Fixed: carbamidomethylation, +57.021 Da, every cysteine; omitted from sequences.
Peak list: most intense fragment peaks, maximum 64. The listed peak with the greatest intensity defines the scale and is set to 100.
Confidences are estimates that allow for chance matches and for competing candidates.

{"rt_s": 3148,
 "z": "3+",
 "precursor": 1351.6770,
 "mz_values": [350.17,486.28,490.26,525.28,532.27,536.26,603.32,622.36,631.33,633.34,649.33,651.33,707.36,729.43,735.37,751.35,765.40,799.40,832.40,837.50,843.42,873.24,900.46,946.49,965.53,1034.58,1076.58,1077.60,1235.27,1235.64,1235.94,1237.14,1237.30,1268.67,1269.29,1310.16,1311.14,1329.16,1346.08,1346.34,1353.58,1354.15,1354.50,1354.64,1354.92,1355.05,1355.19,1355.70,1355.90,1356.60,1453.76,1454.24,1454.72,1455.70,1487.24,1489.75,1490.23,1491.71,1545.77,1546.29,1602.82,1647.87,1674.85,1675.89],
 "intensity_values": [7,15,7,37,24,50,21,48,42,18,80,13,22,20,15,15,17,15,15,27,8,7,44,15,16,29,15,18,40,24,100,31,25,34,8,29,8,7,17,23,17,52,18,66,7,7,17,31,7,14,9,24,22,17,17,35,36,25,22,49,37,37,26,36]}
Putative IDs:
- YSVWIGGSILASLSTFQQMWISKPEYDEAGPSIVHR [90%]
Modifications: none | Calculated mass: 4052.0142 Da | Precursor mass error: -1.2 ppm | Explained intensity: 25% | Bond coverage: 10 of 35 | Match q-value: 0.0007 | Observed mass: 4052.009 Da | Order not fixed by the main ion series: Y1-V3, G6-I9, A11-S14, T15-S22, P24-Y26, E28-R36
Ion assignments:
350.17  b3
532.27  y10-NH3++
536.26  b4
631.33  b5-H2O
649.33  b5
735.37  y13++
799.40  y14++
832.40  b8-H2O
965.53  y9
1076.58  b10
1310.16  y22++
1354.64  y12-H2O
1487.24  b26++
1545.77  y27++

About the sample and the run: Source species: Ovis aries. The protease here was trypsin. Mass spectrometer used: timsTOF Pro.